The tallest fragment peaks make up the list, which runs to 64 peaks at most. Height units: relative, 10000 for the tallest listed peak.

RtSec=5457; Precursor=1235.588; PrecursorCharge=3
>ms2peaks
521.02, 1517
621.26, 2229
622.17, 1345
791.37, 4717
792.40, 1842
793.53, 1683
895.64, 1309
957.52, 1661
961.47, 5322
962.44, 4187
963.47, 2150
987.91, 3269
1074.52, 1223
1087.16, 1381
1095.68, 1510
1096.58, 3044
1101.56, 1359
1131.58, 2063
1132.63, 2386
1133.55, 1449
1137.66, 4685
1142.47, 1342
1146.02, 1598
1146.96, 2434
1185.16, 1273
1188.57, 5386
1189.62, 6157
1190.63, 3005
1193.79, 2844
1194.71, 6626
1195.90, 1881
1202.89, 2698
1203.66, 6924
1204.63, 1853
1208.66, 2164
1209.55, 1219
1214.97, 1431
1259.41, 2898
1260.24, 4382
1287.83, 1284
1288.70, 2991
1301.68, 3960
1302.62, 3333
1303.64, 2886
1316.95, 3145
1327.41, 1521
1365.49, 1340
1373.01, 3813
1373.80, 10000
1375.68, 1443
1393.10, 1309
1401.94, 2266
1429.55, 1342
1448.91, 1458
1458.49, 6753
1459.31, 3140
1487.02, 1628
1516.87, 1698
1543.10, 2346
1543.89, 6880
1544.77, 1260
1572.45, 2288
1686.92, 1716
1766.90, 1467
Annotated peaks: 1188.57 y13; 961.47 y10; 791.37 y8; 962.44 y10 M+1; 1301.68 y14; 1373.01 b23²⁺; 1302.62 y14 M+1; 987.91 b15²⁺; 1288.70 y25²⁺; 1259.41 b20²⁺; 1193.79 b19-H2O²⁺; 1202.89 b19²⁺; 1132.63 y23-H2O²⁺; 1543.10 b27²⁺; 621.26 y6; 1131.58 y12; 792.40 y8 M+1; 957.52 b6; 1146.02 b18²⁺; 1095.68 b17²⁺; 1448.91 b25-H2O²⁺; 1214.97 y24²⁺; 1101.56 a8; 1287.83 b21²⁺; 1074.52 y11
Suggested sequence: (tmtpro)-GHTELDTAFM(ox)YSDGQSETILGGLGLGLGGGDC(cam)R
Assignment confidence: very likely
Explained intensity: 38%
Backbone bonds with an ion: 13 of 32
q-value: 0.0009
From protein: Aflatoxin B1 aldehyde reductase member 2 (AKR7A2, O43488)
Neutral mass: 3703.742 Da
Stretches of unproven order: G1-D6, T7-A8, M10-Q15, S16-E17, G24-L25, G26-L27, G28-R33

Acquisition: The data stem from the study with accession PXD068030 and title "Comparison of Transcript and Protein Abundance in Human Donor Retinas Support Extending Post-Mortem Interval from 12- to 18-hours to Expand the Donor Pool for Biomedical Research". Species sampled: Homo sapiens. Conditions of this sample: material: retina (macular punch inferior to fovea); mixed in multiplex: post-mortem interval 12 h and 18 h, 7 donors; fraction: high pH fraction 26% acetonitrile. The digestion used trypsin. Instrument: Orbitrap Eclipse (fragmentation by CID). Fragment masses are of low resolution, good to about 0.5 m/z.